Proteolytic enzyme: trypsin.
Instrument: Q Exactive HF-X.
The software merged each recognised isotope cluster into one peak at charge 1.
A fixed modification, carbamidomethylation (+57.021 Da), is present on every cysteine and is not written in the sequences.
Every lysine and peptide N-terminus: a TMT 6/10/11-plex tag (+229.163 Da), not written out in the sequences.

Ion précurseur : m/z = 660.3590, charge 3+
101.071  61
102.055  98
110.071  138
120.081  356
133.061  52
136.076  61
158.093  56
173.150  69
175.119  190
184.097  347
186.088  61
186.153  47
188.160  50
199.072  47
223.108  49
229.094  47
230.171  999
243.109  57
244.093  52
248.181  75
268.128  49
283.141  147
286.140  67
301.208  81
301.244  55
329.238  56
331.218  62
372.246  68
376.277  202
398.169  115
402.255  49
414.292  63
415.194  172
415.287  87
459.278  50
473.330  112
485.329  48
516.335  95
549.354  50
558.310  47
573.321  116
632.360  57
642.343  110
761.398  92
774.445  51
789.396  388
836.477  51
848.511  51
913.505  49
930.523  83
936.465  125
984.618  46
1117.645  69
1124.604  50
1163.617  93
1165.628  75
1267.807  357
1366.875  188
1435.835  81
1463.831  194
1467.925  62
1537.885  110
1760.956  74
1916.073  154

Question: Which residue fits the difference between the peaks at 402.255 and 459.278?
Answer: Measured gap 57.023 versus residue mass 57.021: a match to glycine (G).

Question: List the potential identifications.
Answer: TAGNSEFLGKTPGQN (confidence 0.99)

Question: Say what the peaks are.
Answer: {"133.061": "y1+", "415.194": "y4+", "930.523": "y7+", "331.218": "b1+", "402.255": "b2+", "459.278": "b3+", "573.321": "b4+", "789.396": "b6+", "936.465": "b7+", "1463.831": "b10+", "243.109": "y2-H2O+", "244.093": "y2-NH3+", "398.169": "y4-NH3+", "642.343": "b5-H2O+", "761.398": "a6+", "1435.835": "a10+", "283.141": "internal PGQ", "516.335": "internal GKT", "101.071": "immonium Q", "102.055": "immonium E", "120.081": "immonium F", "230.171": "tag ion"}

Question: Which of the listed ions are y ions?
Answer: y1, y4 and y7.

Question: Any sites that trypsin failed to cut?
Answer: Yes: after K10 (1 in all).

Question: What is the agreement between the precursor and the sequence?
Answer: Calculation gives m/z 660.3581, hence an error of +1.3 ppm.

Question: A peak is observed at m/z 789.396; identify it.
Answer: m/z 789.396 is due to b6+, that is, the first 6 residues (TAGNSE), charge 1+.